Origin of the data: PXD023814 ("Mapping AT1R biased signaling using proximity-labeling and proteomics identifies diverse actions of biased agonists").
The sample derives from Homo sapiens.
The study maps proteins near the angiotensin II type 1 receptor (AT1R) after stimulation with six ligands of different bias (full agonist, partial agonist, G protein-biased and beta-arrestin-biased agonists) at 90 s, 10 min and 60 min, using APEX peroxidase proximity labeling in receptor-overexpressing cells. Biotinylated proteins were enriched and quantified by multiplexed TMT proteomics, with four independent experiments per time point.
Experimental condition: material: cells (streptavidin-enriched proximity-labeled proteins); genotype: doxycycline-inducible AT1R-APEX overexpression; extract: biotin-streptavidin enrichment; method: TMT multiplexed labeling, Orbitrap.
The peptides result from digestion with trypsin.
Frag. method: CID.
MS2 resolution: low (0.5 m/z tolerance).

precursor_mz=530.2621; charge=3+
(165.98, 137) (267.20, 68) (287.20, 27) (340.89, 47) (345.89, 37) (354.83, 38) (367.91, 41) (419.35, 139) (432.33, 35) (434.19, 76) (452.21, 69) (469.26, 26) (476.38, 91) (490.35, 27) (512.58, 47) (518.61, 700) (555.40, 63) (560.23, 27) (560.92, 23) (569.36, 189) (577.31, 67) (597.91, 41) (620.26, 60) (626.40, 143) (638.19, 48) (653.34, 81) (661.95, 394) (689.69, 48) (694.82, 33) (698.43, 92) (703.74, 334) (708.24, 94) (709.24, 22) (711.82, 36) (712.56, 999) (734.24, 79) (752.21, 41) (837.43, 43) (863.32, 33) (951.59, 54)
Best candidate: (+229.16)-LFSMENWGGATF
Estimated probability: 90%
Mods: a TMT 6/10/11-plex tag on the N-terminus; Formula: C71[13C]4H106N15[15N]O20S; Calculated monoisotopic mass: 1587.7595 Da; Precursor mass error: +3.2 ppm; Share of listed intensity explained: 68%; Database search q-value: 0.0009; Protein: Pyruvate carboxylase, mitochondrial (PC, P11498); Protein's organism: Homo sapiens; Measured neutral mass: 1587.764 Da; Peptide ends: one end was not made by the enzyme
Explained peaks:
- y1, 165.98
- y2, 267.20
- y5, 452.21
- y6, 638.19
- y7, 752.21
- b2, 490.35
- b3, 577.31
- b4, 708.24
- b5, 837.43
- b5++, 419.35
- b6, 951.59
- b6++, 476.38
- b7++, 569.36
- b8++, 597.91
- b9++, 626.40
- b10++, 661.95
- b11++, 712.56
- y5-H2O, 434.19
- y6-H2O, 620.26
- y8-H2O, 863.32
- b11-H2O++, 703.74
- b4 13C, 709.24